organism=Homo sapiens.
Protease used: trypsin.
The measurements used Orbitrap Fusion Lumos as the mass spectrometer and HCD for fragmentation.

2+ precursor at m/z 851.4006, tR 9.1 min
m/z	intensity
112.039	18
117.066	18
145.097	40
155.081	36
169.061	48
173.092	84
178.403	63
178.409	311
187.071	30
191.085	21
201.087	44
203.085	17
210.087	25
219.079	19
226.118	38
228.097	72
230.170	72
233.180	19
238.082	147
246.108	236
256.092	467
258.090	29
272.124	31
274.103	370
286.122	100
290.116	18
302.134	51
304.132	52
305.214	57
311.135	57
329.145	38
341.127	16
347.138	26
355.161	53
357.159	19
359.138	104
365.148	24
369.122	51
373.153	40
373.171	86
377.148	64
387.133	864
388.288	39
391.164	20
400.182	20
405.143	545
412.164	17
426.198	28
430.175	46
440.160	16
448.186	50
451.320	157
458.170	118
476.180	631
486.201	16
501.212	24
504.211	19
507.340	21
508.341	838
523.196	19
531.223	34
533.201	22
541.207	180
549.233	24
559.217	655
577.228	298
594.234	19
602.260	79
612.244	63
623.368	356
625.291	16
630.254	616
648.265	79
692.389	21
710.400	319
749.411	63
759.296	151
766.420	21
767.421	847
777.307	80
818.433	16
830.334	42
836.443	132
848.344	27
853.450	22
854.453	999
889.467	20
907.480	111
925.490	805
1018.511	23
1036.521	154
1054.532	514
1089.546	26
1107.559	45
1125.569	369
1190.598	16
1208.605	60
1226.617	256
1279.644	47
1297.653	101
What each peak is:
854.453: y6
387.133: b4-H2O
767.421: y5
508.341: y2
925.490: y7
559.217: b6-H2O
476.180: b5
630.254: b7-H2O
405.143: b4
1054.532: y8
256.092: b3-H2O
274.103: b3
1125.569: y9
623.368: y3
710.400: y4
577.228: b6
1226.617: y10
246.108: a3
451.320: y1
1036.521: y8-H2O
759.296: b8-H2O
836.443: y6-H2O
458.170: b5-H2O
907.480: y7-H2O
1297.653: y11
286.122: int(MAT-H2O)
373.171: int(ATAE)
173.092: int(AT)
777.307: b8
648.265: b7
377.148: a4
749.411: y5-H2O
1208.605: y10-H2O
305.214: cleaved tag
304.132: int(MAT)
302.134: int(TAE)
448.186: a5
169.061: b2-H2O
1279.644: y11-H2O
1107.559: y9-H2O
201.087: int(AE)
830.334: b9-H2O
145.097: int(AT-CO)
155.081: int(AT-H2O)
272.124: int(AEA)
187.071: b2
848.344: b9
347.138: int(GSMA)
549.233: a6
191.085: int(SM-CO)
692.389: y4-H2O
391.164: int(SMAT)
219.079: int(SM)
290.116: int(SMA)
203.085: int(MA)
Putative peptide: [+42.0106]-SGSMATAEASGSDGK[+304.2071]
P(correct): 99%
Formula: C61[13C]7H113N17[15N]2O29S; Calculated monoisotopic mass: 1700.7848 Da; Precursor error: +1.1 ppm; Explained intensity: 86%; Species: Homo sapiens; Precursor neutral mass: 1700.787 Da; Residues the ladder does not order: S1-G2